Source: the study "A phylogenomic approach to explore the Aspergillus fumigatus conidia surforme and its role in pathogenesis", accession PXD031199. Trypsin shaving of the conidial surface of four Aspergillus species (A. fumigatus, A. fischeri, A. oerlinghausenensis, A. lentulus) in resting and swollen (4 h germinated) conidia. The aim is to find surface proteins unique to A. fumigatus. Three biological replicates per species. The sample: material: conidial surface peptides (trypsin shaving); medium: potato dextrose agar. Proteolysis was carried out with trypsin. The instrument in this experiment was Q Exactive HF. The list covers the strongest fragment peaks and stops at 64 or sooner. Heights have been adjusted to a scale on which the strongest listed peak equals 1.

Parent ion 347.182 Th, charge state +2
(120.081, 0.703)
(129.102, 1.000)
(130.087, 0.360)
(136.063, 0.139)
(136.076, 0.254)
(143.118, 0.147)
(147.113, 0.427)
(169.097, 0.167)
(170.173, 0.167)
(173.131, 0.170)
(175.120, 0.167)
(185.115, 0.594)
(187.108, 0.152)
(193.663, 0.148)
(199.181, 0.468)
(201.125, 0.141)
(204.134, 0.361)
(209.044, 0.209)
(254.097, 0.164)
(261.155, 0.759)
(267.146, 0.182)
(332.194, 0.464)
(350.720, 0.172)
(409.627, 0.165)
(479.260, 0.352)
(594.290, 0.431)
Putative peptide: VDFAGGK
Confidence in the match: confident, 99%
Modified residues: none
Molecular formula: C31H48N8O10
Theoretical neutral mass: 692.3493 Da
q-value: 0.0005
Precursor neutral mass: 692.349 Da
Cleavage: one end was not made by the enzyme
Order taken from the database: none
What each peak is: imm(F) (120.081); y(1)-H2O (129.102); y(1)-NH3 (130.087); y(1) (147.113); a(2) (187.108); y(2) (204.134); y(3) (261.155); y(4) (332.194); y(5) (479.260); y(6) (594.290)